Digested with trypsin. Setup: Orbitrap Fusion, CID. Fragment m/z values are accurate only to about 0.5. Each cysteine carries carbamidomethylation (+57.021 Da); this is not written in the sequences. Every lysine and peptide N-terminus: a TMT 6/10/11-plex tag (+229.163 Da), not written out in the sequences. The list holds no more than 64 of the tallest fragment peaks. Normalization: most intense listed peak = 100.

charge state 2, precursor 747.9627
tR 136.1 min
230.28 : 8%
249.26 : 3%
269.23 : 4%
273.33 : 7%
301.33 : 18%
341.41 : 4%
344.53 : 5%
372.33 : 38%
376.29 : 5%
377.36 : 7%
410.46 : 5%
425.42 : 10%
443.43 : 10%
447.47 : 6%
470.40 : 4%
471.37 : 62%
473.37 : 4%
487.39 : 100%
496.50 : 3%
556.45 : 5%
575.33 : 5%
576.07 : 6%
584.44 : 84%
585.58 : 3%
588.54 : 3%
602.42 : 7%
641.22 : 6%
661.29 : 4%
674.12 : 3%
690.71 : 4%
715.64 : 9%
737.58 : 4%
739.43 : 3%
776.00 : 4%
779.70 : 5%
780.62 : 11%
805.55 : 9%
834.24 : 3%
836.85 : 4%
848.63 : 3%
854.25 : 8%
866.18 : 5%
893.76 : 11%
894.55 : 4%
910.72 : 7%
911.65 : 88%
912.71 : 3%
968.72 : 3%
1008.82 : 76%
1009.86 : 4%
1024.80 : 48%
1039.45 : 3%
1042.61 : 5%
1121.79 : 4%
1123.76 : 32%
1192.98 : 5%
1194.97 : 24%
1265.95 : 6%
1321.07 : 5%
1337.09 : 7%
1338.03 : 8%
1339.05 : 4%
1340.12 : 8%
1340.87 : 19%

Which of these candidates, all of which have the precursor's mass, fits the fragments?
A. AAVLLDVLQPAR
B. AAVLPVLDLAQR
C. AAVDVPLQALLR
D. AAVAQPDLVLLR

B; AAVLPVLDLAQR. Counting the matched b and y ions gives 9 for A, 17 for B, 7 for C and 7 for D.

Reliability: very high, 99%
Fragment matches: y(4) at 487.39, y(8) at 911.65, b(4) at 584.44, b(8) at 1008.82, b(3) at 471.37, y(9) at 1024.80, b(2) at 372.33, y(10) at 1123.76, y(11) at 1194.97, b(1) at 301.33, b(7) at 893.76, b(6) at 780.62, a(3) at 443.43, y(6) at 715.64, y(5) at 602.42, a(1) at 273.33, a(4) at 556.45, b(10) at 1192.98, b(8) iso1 at 1009.86, y(4)-NH3 at 470.40, b(9) at 1121.79, b(4) iso1 at 585.58, y(8) iso1 at 912.71